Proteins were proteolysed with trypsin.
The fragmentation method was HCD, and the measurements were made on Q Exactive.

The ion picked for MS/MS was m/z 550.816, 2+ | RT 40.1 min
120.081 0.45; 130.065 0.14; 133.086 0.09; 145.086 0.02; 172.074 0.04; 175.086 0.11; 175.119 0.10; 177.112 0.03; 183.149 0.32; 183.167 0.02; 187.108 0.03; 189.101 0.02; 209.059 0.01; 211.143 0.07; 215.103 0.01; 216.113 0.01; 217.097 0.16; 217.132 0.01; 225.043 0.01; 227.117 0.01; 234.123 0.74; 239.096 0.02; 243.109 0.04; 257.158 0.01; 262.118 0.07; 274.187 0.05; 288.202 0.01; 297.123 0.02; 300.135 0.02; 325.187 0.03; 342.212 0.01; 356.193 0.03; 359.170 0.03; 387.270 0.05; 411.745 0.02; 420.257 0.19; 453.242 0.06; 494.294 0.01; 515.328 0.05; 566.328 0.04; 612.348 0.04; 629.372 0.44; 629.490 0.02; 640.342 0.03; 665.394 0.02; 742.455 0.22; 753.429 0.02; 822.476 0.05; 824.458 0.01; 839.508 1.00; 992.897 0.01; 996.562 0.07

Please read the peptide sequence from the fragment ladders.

The neutral mass calculated from the precursor m/z 550.816 and charge 2+ is 1099.617 Da.

y ions read from the C-terminal end; the starting point is water plus a proton (19.018):
y1 175.119: +156.101 = R
y2 274.187: +99.068 = V
y3 387.270: +113.083 = L/I
y4 515.328: +128.058 = Q
y5 629.372: +114.044 = N
y6 742.455: +113.083 = L/I
y7 839.508: +97.053 = P
Going from the last y ion to the whole peptide (MH+): 261.12 = maybe F + N; order not shown

From a start of one proton (1.007), the b ions read from the N-terminal end:
b2 262.118: +261.111 = maybe F + N; order not shown
b3 359.170: +97.052 = P

These singly charged ions give only part of the sequence: [261.111 Da]PLNQLVR. I and L are not distinguished.

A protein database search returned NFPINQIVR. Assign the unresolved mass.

261.111 = NF (calculated 261.111)
Total: 1099.614 Da calculated, 1099.617 Da from the precursor.

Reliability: 0.99
Explained peaks: F immonium at 120.081, y1 at 175.119, int(PI-CO) at 183.149, int(PI) at 211.143, a2 at 234.123, int(NQ) at 243.109, y2-NH3 at 257.158, b2 at 262.118, y2 at 274.187, int(PIN) at 325.187, int(INQ) at 356.193, b3 at 359.170, y3 at 387.270, y7-NH3 2+ at 411.745, y7 2+ at 420.257, int(PINQ) at 453.242, y4 at 515.328, int(PINQI) at 566.328, y5-NH3 at 612.348, y5 at 629.372, int(PINQIV) at 665.394, y6 at 742.455, y7-NH3 at 822.476, y7 at 839.508